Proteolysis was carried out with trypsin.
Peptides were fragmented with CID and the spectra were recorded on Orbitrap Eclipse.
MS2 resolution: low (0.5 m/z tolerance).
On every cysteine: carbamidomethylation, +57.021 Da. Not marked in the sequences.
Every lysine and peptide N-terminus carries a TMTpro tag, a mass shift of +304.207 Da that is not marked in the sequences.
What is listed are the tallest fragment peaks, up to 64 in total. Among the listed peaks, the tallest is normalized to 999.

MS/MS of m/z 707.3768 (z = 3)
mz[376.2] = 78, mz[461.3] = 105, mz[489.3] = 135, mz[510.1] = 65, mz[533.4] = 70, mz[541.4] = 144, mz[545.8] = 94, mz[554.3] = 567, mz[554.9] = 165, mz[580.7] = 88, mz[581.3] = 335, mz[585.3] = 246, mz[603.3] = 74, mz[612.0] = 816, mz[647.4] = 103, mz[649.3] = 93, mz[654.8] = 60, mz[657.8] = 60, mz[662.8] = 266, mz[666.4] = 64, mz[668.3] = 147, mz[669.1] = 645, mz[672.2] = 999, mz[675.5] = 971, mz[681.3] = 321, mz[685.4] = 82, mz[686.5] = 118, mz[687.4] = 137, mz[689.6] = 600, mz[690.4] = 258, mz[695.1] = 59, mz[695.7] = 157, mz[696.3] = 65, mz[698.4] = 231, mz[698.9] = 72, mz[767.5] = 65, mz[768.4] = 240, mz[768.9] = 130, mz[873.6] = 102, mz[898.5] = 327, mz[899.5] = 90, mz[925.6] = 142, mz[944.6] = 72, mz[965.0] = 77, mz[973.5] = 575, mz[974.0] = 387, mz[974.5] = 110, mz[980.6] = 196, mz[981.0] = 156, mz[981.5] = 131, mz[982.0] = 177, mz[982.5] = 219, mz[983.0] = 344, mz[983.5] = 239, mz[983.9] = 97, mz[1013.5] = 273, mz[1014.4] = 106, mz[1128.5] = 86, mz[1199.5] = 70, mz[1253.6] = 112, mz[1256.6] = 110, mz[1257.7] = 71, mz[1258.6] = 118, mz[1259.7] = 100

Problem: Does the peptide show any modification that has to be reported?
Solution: No, there is none to report.

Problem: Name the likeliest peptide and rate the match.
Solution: {"RLPLHADDLAEHSADR": "high"}

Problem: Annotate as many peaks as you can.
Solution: b1 461.3 | b7^2 or y15^3 554.3 | y5 585.3 | b8^2 612.0 | b9^2 668.3 | y12^2 669.1 | b10-18^2 695.1 | y6-18 696.3 | b11^2 768.9 | y8 898.5 | y8 isotope 899.5 | b15^2 973.5 | y9 1013.5 | y9 isotope 1014.4 | y10 1128.5 | y11 1199.5